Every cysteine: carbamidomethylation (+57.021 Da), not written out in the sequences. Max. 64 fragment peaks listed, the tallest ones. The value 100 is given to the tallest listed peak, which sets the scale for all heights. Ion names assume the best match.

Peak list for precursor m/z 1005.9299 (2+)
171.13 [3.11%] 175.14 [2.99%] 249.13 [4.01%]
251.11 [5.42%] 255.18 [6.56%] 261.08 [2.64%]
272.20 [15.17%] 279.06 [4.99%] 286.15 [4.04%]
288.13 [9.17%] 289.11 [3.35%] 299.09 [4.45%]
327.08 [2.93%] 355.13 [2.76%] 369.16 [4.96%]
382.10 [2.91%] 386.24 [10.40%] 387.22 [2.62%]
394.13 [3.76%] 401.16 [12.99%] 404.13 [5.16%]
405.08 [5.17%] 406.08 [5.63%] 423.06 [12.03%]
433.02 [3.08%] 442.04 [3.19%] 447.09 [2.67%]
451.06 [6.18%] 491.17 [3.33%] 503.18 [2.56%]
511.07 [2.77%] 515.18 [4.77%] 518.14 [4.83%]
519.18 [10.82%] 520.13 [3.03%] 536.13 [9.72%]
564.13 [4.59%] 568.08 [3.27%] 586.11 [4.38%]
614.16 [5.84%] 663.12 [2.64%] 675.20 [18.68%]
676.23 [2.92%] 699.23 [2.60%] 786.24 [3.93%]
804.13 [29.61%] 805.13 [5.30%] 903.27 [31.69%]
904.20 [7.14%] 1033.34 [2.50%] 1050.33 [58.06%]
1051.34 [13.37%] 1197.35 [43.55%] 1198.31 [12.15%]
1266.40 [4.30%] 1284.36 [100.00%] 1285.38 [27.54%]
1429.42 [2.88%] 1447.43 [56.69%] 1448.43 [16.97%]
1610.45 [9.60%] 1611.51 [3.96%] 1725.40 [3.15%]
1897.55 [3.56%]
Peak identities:
171.13 → b2
175.14 → y1
272.20 → y2
286.15 → b3
369.16 → y3-NH3
386.24 → y3
387.22 → y3 isotope
401.16 → b4
515.18 → y4
536.13 → a5
564.13 → b5
675.20 → y5
676.23 → y5 isotope
699.23 → a6
804.13 → y6
805.13 → y6 isotope
903.27 → y7
904.20 → y7 isotope
1033.34 → y8-NH3
1050.33 → y8
1051.34 → y8 isotope
1197.35 → y9
1198.31 → y9 isotope
1266.40 → y10-H2O
1284.36 → y10
1285.38 → y10 isotope
1429.42 → y11-H2O
1447.43 → y11
1448.43 → y11 isotope
1610.45 → y12
1611.51 → y12 isotope
1725.40 → y13
1897.55 → y15
Suggested sequence: IGDDYYSFFVECENPR
ID confidence: very high, 99%
Alternatives: none
Modified residues: only the fixed ones
Elemental formula: C90H123N21O30S
Theoretical neutral mass: 2009.8465 Da
Precursor mass error: -0.6 ppm
Intensity explained: 79%
Precursor neutral mass: 2009.845 Da

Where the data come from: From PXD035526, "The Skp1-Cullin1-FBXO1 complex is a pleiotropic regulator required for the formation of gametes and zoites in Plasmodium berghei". Sample source (organism): Plasmodium berghei anka. Conditions of this sample: strain: ANKA; extract: anti-HA co-immunoprecipitation. The fragment scans are low resolution (about ±0.5 m/z).